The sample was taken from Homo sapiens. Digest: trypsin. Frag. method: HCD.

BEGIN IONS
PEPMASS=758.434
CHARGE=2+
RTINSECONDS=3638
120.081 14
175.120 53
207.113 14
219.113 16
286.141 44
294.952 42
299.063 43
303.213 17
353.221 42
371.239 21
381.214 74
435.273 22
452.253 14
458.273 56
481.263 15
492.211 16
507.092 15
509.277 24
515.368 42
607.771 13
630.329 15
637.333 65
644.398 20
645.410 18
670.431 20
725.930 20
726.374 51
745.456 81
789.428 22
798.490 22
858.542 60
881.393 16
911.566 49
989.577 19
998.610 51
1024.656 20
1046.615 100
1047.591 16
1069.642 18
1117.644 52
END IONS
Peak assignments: [(286.141, "b3"), (303.213, "y2"), (381.214, "b4-H2O"), (452.253, "b5-H2O"), (509.277, "b6-H2O"), (515.368, "y4"), (644.398, "y5"), (745.456, "y6"), (858.542, "y7"), (989.577, "y8"), (1046.615, "y9"), (1117.644, "y10")]
Candidate: LDGLAGMLTEVLRK
Confidence in the match: 0.99
Modified residues: none | Explained intensity: 41% | Backbone bonds with an ion: 9 of 13 | Protein: Intraflagellar transport protein 70B (IFT70B, Q8N4P2) | Protein positions: 379-392 | Precursor neutral mass: 1514.853 Da